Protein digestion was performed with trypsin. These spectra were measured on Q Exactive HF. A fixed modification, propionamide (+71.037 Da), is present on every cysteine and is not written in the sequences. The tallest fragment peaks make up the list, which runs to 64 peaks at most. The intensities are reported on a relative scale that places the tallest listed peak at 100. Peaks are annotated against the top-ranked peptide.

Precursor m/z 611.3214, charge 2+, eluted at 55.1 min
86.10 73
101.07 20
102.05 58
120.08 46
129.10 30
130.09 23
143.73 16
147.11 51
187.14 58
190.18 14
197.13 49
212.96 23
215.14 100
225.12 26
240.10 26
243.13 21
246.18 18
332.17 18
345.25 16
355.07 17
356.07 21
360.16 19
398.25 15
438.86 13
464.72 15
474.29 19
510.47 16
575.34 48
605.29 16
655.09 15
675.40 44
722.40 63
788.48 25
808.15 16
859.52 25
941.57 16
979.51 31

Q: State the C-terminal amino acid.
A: Lysine, written K.

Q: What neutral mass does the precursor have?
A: (m/z − 1.00728) × 2 = 1220.628 Da.

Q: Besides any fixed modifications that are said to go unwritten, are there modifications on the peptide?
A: Yes. Modification list: deamidation on Q7.

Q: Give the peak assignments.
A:
immonium L/I 86.10
immonium Q 101.07
a1 102.05
immonium F 120.08
y1-H2O 129.10
y1-NH3 130.09
y1 147.11
a2 215.14
b2-H2O 225.12
b2 243.13
y2 246.18
y3 345.25
y4 474.29
y5 575.34
y6 722.40
y8 979.51

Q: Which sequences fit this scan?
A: ELEQFTQ[+0.9840]VVK
Estimated confidence: secure

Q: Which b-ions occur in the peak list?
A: b2.

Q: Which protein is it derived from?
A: NADH dehydrogenase [ubiquinone] 1 beta subcomplex subunit 10 (NDUFB10, Q02373), residues 128 to 137.